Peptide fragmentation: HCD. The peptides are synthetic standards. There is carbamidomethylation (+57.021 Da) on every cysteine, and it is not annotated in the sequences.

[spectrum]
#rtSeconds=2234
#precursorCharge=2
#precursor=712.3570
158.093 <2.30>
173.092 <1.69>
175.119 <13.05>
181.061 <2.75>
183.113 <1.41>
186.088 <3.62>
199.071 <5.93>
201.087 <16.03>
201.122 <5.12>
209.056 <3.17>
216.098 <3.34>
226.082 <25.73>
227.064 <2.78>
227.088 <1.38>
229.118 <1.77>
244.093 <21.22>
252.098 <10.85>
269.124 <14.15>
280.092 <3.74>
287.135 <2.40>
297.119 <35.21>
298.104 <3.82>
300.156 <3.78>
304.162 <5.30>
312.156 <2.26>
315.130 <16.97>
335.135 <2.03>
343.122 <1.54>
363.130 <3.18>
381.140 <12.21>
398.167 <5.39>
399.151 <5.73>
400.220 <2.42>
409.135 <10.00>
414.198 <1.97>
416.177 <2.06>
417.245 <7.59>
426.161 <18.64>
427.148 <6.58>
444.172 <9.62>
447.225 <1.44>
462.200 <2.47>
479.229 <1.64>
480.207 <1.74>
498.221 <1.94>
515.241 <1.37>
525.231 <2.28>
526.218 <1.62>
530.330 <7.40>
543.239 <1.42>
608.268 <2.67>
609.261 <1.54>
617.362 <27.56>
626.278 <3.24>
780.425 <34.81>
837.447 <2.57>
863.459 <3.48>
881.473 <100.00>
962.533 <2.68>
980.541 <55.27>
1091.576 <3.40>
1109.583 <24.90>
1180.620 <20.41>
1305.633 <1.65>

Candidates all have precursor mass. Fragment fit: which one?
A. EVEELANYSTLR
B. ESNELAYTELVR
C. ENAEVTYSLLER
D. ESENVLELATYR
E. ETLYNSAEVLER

Result: C, ENAEVTYSLLER. Matched b and y ions per candidate: 2 for A, 3 for B, 14 for C, 1 for D and 3 for E.

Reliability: very high
Interpreted peaks:
158.093,y1-NH3
173.092,internal AE-CO
175.119,y1
183.113,internal VT-H2O
186.088,internal NA
201.087,internal AE
201.122,internal VT
216.098,a2
226.082,b2-H2O
227.064,b2-NH3
229.118,internal EV
244.093,b2
287.135,a3
297.119,b3-H2O
298.104,b3-NH3
300.156,internal AEV
304.162,y2
315.130,b3
400.220,y3-NH3
414.198,internal NAEV
416.177,a4
417.245,y3
426.161,b4-H2O
427.148,b4-NH3
444.172,b4
525.231,b5-H2O
526.218,b5-NH3
530.330,y4
543.239,b5
617.362,y5
626.278,b6-H2O
780.425,y6
863.459,y7-H2O
881.473,y7
962.533,y8-H2O
980.541,y8
1091.576,y9-H2O
1109.583,y9
1180.620,y10